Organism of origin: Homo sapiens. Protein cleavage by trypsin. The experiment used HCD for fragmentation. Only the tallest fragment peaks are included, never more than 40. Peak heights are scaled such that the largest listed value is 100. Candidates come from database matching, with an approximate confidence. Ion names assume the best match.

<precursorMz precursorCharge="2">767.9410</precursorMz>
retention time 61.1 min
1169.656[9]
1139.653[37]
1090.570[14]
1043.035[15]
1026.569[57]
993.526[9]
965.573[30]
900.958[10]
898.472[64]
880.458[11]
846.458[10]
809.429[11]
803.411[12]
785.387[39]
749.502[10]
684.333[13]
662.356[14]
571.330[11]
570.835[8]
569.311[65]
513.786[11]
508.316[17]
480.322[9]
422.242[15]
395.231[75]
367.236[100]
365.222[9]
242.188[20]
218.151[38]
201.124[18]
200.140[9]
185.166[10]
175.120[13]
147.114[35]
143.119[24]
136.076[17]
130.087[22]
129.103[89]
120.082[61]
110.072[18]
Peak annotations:
367.24,b_7-NH3²⁺
129.10,y_1-H2O
569.31,y_5
898.47,y_8
120.08,immonium F
1026.57,y_9
785.39,y_7
218.15,y_2
1139.65,y_10
147.11,y_1
130.09,y_1-NH3
242.19,int(LK)
201.12,y_2-NH3
422.24,y_4
684.33,y_6
880.46,y_8-H2O
513.79,y_9²⁺
365.22,y_3
200.14,y_2-H2O
Best candidate: PNAILKLTDFGFAK
Match confidence: secure
Mods: none | Formula: C73H115N17O19 | Calculated monoisotopic mass: 1533.8555 Da | Error: +7.8 ppm | Explained intensity: 68% | Bonds covered: 10 of 13 | Neutral mass: 1533.867 Da | Residues the ladder does not order: P1-I4